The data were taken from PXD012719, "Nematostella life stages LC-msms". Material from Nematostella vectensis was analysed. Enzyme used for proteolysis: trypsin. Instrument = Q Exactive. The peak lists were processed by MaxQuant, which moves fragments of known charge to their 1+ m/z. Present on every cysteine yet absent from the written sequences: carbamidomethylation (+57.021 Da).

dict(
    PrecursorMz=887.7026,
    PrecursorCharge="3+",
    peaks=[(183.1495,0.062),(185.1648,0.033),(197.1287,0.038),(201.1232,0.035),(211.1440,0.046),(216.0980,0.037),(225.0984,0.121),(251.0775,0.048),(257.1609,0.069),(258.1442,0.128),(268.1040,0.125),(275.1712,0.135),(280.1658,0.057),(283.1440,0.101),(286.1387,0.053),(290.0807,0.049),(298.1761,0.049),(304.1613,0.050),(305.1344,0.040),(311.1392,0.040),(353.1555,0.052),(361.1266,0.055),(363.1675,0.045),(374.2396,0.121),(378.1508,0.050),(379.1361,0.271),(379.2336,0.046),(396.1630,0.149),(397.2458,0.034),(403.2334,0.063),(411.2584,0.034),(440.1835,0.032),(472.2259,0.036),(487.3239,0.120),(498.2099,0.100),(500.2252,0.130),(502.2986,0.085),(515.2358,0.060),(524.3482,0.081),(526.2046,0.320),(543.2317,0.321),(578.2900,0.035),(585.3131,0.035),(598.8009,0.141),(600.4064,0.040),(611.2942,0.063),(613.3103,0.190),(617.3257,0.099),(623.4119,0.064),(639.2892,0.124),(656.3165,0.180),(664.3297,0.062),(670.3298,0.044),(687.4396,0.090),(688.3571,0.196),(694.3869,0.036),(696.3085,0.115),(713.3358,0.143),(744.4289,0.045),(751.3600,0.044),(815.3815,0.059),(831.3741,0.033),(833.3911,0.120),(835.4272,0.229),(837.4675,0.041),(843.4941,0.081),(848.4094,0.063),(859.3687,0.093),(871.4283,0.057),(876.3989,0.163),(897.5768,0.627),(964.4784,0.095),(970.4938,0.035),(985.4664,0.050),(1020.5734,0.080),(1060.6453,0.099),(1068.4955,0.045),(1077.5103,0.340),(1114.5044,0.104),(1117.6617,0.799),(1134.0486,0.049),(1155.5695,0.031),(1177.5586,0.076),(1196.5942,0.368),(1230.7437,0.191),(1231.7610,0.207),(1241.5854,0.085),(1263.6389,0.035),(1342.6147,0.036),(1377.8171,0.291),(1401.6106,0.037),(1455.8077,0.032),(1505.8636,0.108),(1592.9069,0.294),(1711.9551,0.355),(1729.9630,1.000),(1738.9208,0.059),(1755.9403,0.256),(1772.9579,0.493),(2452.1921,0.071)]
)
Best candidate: YFEASEICEMCYNEFADVVER (prob. 90%)
PTMs: only the fixed ones; Chemical formula: C115H165N27O40S3; Precursor mass error: -0.4 ppm; Share of listed intensity explained: 9%; Backbone bonds with an ion: 11 of 20; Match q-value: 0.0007; Species: Nematostella vectensis; Observed mass: 2660.086 Da
Interpreted peaks: 283.1440 -> a2+, 304.1613 -> y2+, 311.1392 -> b2+, 403.2334 -> y3+, 440.1835 -> b3+, 502.2986 -> y4+, 617.3257 -> y5+, 688.3571 -> y6+, 835.4272 -> y7+, 964.4784 -> y8+, 1241.5854 -> y10+, 1401.6106 -> y11+